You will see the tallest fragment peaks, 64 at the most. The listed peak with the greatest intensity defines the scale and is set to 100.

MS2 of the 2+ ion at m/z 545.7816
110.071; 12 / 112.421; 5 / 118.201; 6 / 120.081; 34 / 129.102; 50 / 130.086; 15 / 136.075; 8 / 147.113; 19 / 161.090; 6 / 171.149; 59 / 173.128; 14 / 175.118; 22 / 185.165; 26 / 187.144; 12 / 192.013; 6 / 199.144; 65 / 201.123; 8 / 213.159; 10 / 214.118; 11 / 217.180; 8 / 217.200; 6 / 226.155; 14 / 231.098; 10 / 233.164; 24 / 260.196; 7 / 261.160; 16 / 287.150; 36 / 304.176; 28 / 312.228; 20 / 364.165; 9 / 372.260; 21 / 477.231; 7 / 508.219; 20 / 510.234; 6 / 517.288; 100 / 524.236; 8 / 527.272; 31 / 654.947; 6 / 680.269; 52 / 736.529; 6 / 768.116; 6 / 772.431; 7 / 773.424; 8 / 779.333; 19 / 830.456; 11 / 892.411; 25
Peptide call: VVLVGDGSC(+57.02)GK
Probability correct: 0.99
Chemical formula: C45H79N13O16S
Precursor error: -0.2 ppm
Share of listed intensity explained: 39%
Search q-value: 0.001
Source protein: Small GTP-binding protein domain (H312_00997, A0A059F3K3)
Protein positions: 12-22
Neutral mass: 1089.549 Da
Order not shown by the fragments: G5-D6, G7-S8, C9-G10
Marked peaks: 129.102 y1-H2O+, 130.086 y1-NH3+, 147.113 y1+, 171.149 a2+, 199.144 b2+, 312.228 b3+, 364.165 y3+, 508.219 y5+, 680.269 y7+, 779.333 y8+, 892.411 y9+

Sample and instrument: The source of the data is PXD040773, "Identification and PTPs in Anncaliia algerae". Sampled organism(s): Anncaliia algerae. Proteolysis: trypsin. Acquisition details: instrument Q Exactive HF, fragmentation HCD.